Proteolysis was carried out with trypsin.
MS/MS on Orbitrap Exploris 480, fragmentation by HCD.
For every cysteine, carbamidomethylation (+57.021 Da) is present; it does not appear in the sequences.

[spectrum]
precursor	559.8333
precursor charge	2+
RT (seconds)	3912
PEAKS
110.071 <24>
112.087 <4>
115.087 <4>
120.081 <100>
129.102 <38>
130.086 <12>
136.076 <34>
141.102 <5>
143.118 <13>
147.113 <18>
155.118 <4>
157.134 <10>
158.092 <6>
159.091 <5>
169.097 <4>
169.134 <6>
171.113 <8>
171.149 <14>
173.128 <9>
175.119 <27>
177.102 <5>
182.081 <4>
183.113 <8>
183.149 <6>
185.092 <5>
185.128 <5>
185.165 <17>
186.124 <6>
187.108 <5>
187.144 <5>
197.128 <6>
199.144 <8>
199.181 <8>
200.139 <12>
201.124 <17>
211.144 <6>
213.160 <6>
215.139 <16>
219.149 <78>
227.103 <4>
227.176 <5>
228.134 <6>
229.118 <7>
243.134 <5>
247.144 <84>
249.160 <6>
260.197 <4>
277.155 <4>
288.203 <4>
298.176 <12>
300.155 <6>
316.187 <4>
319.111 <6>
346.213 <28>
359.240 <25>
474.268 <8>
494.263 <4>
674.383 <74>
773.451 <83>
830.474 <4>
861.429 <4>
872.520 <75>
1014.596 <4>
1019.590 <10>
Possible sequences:
#1 VFVVISDALR | near certain
Modified residues: none | Elemental formula: C52H87N13O14 | Precursor mass error: +2.2 ppm | Share of listed intensity explained: 68% | Cleavages seen: 8 of 9 | Order not fixed by the main ion series: I5-S6
Explained peaks: 112.087 -> imm R-NH3; 120.081 -> imm F; 157.134 -> internal AL-CO; 158.092 -> y1-NH3; 171.149 -> internal VV-CO; 173.128 -> internal IS-CO; 175.119 -> y1; 183.113 -> internal IS-H2O; 185.128 -> internal AL; 185.165 -> internal VI-CO; 199.144 -> internal VV; 201.124 -> internal IS; 213.160 -> internal VI; 219.149 -> a2; 247.144 -> b2; 288.203 -> y2; 300.155 -> internal DAL; 346.213 -> b3; 359.240 -> y3; 474.268 -> y4; 674.383 -> y6; 773.451 -> y7; 872.520 -> y8; 1019.590 -> y9